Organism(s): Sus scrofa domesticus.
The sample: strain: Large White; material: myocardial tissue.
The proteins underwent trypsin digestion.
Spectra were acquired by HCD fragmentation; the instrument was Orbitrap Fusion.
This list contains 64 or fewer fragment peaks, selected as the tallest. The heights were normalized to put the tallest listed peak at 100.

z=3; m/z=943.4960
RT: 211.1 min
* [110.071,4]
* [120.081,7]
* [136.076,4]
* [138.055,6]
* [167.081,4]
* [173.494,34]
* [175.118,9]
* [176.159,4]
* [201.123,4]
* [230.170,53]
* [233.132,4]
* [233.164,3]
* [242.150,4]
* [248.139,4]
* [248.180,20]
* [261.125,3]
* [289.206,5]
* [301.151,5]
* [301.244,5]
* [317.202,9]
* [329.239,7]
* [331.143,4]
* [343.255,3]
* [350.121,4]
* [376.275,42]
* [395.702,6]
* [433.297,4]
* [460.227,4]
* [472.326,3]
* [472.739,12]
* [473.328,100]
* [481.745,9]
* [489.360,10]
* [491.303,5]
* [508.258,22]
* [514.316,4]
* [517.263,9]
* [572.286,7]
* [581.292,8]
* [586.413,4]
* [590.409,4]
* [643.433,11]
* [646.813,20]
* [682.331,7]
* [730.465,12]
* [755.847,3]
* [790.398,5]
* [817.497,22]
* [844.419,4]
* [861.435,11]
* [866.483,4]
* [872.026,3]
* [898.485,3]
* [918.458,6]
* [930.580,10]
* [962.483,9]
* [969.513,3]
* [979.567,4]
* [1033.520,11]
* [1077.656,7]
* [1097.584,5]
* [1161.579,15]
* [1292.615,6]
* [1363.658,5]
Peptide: (+229.16)-VAM(+15.99)QDATAQMAM(+15.99)LQFISSGLPK(+229.16) (99%)
Modifications: a TMT 6/10/11-plex tag on the N-terminus, oxidation on M3, oxidation on M12 and a TMT 6/10/11-plex tag on K22 | Elemental formula: C117[13C]8H208N28[15N]2O37S3 | Monoisotopic mass: 2827.4688 Da | Mass error: -0.9 ppm | Intensity explained: 59% | Bonds covered: 16 of 21 | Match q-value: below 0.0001 | Order not fixed by the main ion series: A2-D5, M12-Q14
Explained peaks: 120.081: immonium F, 201.123: internal IS, 230.170: intact tag, 233.132: internal M(+15.99)L-CO, 242.150: internal LQ, 261.125: internal M(+15.99)L, 301.151: internal TAQ, 301.244: a1+, 329.239: b1+, 331.143: internal AQM, 350.121: internal MAM(+15.99), 376.275: y1+, 473.328: y2+, 586.413: y3+, 643.433: y4+, 730.465: y5+, 790.398: b5+, 817.497: y6+, 861.435: b6+, 866.483: y14-CH4SO++, 898.485: y14++, 930.580: y7+, 962.483: b7+, 1033.520: b8+, 1077.656: y8+, 1097.584: b9-CH4SO+, 1161.579: b9+, 1292.615: b10+, 1363.658: b11+